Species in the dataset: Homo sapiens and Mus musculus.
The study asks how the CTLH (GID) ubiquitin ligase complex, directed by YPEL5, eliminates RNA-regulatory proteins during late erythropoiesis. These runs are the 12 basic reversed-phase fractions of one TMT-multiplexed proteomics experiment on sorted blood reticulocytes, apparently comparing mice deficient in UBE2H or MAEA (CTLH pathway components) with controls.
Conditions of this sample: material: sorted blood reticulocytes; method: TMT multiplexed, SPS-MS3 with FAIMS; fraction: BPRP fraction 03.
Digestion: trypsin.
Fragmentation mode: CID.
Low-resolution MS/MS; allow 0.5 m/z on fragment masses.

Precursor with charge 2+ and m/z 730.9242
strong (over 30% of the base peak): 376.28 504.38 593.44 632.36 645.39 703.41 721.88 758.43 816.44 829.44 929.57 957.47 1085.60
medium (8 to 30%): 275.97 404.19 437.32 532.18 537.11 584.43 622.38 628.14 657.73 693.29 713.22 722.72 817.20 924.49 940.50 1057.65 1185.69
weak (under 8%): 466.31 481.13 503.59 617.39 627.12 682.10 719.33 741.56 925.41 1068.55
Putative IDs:
1. FQQQILAQQK(+229.16): secure
Formula: C63[13C]4H110N17[15N]O18
Calculated mass: 1459.8350 Da
Neutral mass: 1459.834 Da
Order not shown by the fragments: none
Matched peaks:
| m/z | ion |
|---|---|
| 376.28 | y1 |
| 504.38 | y2 |
| 632.36 | y3 |
| 703.41 | y4 |
| 816.44 | y5 |
| 929.57 | y6 |
| 1057.65 | y7 |
| 1185.69 | y8 |
| 593.44 | y8(2+) |
| 657.73 | y9(2+) |
| 275.97 | b2 |
| 404.19 | b3 |
| 532.18 | b4 |
| 645.39 | b5 |
| 758.43 | b6 |
| 829.44 | b7 |
| 957.47 | b8 |
| 1085.60 | b9 |
| 741.56 | b6-NH3 |
| 940.50 | b8-NH3 |
| 1068.55 | b9-NH3 |
| 617.39 | a5 |
| 721.88 | parent-H2O(2+) |